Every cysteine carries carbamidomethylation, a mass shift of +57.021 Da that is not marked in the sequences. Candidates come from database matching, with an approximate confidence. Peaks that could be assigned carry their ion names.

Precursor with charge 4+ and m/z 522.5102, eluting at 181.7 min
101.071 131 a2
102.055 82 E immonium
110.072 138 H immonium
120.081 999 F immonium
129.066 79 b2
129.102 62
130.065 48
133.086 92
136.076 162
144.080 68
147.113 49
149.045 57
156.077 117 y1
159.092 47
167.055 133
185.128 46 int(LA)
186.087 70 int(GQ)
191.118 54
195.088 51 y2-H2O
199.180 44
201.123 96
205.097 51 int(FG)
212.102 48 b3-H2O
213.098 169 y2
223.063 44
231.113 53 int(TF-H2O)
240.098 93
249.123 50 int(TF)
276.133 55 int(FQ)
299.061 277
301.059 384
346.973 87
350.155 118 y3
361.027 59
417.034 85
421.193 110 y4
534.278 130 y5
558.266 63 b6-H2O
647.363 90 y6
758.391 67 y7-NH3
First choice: AGTFQAFEQFGQQLLAHGH
Confidence in the match: highly likely, 90%
Modifications: none; Monoisotopic mass: 2086.0021 Da; Backbone bonds with an ion: 7 of 18; Species: Homo sapiens; Precursor neutral mass: 2086.012 Da; Order not fixed by the main ion series: A1-G2, T3-Q13

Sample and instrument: Sample: Homo sapiens. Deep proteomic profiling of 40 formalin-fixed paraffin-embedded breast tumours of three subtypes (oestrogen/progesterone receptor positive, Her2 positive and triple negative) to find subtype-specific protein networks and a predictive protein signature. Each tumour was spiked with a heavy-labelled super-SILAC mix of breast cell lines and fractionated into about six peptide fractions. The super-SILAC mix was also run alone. The method of fragmentation was HCD.